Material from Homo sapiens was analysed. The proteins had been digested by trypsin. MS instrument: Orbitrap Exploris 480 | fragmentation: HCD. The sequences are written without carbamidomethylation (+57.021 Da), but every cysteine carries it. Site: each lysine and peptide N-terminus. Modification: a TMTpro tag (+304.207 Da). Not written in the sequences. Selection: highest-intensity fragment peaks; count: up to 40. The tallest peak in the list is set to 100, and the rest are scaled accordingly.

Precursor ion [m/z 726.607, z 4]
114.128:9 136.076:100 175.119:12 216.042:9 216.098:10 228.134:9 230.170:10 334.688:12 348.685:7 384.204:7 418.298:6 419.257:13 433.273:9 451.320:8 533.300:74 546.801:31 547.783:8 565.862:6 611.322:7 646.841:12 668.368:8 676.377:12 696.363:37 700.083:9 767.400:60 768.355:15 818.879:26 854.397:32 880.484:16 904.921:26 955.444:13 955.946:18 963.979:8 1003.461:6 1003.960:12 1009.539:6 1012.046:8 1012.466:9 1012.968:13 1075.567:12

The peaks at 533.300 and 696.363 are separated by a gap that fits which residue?
Gap: 163.063 | Match: tyrosine (Y) | Residue mass: 163.063

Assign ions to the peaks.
{"imm(Y)": 136.076, "y1": 175.119, "imm(Y(ph))": 216.042, "internal NT": 216.098, "internal LN": 228.134, "b1": 419.257, "b2": 533.300, "y8^2+": 546.801, "y9^2+": 611.322, "y10^2+": 646.841, "a3": 668.368, "y5": 676.377, "b3": 696.363, "b4": 767.400, "y11^2+": 768.355, "y12^2+": 818.879, "y13^2+": 854.397, "b5": 880.484, "y14^2+": 904.921, "y15^2+": 955.444, "y15^2+ M+1": 955.946, "y16-H2O^2+": 1003.461, "y16-NH3^2+": 1003.960, "y16^2+": 1012.466, "y16^2+ M+1": 1012.968, "y8-NH3": 1075.567}

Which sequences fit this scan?
NNYALNTTATY(ph)AEPYRPIQYR (0.99)

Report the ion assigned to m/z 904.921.
Peak at m/z 904.921, assigned y14^2+: the last 14 residues (TATYAEPYRPIQYR), charge 2+.